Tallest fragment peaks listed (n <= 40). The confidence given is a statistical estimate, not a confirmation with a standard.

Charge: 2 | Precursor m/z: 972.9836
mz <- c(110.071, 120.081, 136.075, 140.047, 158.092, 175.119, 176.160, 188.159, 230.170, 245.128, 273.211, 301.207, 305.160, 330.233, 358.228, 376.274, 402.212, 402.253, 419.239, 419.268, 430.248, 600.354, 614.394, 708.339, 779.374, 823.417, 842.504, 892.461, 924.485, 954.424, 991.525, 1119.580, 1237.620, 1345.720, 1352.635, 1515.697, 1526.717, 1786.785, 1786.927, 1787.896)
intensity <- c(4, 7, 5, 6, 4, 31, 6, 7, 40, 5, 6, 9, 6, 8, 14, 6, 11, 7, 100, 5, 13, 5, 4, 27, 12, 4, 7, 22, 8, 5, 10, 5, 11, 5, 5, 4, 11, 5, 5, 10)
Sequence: [+229.1629]-AEYDALVAGYEDPFR (confidence 0.99)
Modified residues: a TMT 6/10/11-plex tag on the N-terminus
Molecular formula: C86[13C]4H130N19[15N]O28
Calculated mass: 1943.9468 Da
Share of listed intensity explained: 77%
Cleavages seen: 10 of 14
Taxon: Nematostella vectensis
Order not shown by the fragments: A8-G9, Y10-D12, P13-F14
Assigned peaks: 120.081: imm(F); 136.075: imm(Y); 158.092: y(1)-NH3; 175.119: y(1); 230.170: cleaved tag; 245.128: internal PF; 273.211: a(1); 301.207: b(1); 305.160: y(2)-NH3; 402.212: y(3)-NH3; 402.253: a(2); 419.239: y(3); 430.248: b(2); 708.339: b(4); 779.374: b(5); 892.461: b(6); 954.424: y(8); 991.525: b(7); 1119.580: b(9); 1237.620: y(11); 1352.635: y(12); 1515.697: y(13); 1526.717: b(12)

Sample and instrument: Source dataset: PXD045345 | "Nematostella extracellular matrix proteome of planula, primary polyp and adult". The analysed material came from Nematostella vectensis. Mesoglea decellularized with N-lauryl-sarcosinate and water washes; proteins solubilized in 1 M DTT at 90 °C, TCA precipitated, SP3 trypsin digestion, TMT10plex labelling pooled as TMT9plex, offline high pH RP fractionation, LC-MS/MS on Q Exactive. Experimental condition: material: decellularized mesoglea (extracellular matrix). Protein digestion was performed with trypsin. The instrument was Q Exactive.